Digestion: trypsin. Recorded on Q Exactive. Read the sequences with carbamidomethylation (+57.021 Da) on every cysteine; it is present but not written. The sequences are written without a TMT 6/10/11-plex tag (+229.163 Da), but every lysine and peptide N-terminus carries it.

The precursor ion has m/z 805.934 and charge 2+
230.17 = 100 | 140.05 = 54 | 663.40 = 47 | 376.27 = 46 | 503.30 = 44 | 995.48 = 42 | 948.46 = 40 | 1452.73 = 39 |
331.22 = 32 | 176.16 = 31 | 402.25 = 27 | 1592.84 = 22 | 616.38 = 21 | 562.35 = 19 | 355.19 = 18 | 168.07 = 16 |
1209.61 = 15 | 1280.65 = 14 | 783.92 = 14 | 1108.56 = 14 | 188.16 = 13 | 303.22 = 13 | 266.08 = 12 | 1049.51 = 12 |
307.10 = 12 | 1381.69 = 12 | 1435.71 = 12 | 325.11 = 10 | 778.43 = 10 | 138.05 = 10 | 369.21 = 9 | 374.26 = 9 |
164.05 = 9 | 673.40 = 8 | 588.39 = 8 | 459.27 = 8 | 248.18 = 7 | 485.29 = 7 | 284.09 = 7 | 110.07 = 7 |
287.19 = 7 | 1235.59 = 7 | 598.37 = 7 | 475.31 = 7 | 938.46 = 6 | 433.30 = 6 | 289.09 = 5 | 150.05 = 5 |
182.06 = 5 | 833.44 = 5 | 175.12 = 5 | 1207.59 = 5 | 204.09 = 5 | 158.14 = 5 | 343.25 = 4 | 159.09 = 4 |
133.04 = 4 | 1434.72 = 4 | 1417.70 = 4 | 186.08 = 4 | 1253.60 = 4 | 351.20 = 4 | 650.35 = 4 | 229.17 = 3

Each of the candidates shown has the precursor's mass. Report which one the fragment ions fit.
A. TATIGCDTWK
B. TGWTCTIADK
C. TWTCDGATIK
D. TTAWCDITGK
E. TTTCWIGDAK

Which one? A, TATIGCDTWK. Ion matches (b and y): 18 for A, 5 for B, 4 for C, 7 for D and 5 for E.

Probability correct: 0.99
Peak annotations: y1 (376.27), y2 (562.35), y3 (663.40), y4 (778.43), y5 (938.46), y6 (995.48), y7 (1108.56), y8 (1209.61), y9 (1280.65), b1 (331.22), b2 (402.25), b3 (503.30), b4 (616.38), b5 (673.40), b6 (833.44), b7 (948.46), b8 (1049.51), b9 (1235.59), b3-H2O (485.29), b4-H2O (598.37), a1 (303.22), a2 (374.26), a3 (475.31), a4 (588.39), a9 (1207.59), imm(C(cam)) (133.04), imm(W) (159.09), intact tag (230.17)